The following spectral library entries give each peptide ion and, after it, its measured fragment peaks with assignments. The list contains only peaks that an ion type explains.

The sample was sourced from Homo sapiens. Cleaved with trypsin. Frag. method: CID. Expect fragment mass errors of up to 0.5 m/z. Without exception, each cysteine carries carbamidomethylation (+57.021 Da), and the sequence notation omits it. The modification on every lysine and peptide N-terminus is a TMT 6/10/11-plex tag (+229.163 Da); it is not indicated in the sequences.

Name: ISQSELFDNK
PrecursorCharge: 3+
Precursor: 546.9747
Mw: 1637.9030
Ion m/z  height  Annotation
343.15  3  b1
376.70  92  y4++
378.85  13  b5-H2O++
387.95  10  b5++
433.38  18  y5++
444.38  88  b6++
473.34  8  y2-NH3
474.26  2  y2-NH3 iso1
490.35  44  y2
491.23  10  y2 iso1
517.96  100  b7++
558.25  7  b3
559.30  2  b3 iso1
605.35  67  y3
606.37  15  y3 iso1
623.61  8  b9-H2O++
632.47  14  b9++
735.34  11  y4-NH3
736.35  4  y4-NH3 iso1
752.40  24  y4
753.37  6  y4 iso1
774.35  53  b5
775.40  15  b5 iso1
865.57  3  y5
887.45  58  b6
888.48  21  b6 iso1
END
Certainty: almost certain